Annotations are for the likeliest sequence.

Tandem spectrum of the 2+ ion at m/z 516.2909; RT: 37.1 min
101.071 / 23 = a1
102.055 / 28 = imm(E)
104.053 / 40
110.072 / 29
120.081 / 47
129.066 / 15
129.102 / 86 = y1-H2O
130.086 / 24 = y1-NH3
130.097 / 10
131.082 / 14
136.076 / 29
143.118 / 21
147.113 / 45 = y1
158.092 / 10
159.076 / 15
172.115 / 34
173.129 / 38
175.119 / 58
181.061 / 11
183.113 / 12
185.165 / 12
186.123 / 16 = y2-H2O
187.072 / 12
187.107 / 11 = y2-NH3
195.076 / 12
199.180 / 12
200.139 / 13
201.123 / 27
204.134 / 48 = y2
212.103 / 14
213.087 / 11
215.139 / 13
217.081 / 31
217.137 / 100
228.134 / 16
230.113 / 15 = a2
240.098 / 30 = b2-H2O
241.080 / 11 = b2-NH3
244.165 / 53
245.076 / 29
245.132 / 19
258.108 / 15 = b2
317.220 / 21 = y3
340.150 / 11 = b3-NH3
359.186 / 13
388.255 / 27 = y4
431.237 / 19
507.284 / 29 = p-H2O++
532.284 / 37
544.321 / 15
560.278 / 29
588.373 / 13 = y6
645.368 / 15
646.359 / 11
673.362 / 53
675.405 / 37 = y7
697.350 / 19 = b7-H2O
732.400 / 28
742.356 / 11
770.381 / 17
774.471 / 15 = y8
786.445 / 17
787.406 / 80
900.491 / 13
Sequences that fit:
* QEVSSIALGK	99%
Precursor error: +1.3 ppm; Backbone bonds with an ion: 7 of 9; Protein match: Without children, isoform B (woc, A8JRE3); Residues: 689-698

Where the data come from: Species of origin: Drosophila melanogaster. Proteins were proteolysed with trypsin. Mass spectrometer: Q Exactive. Fragmentation method: HCD.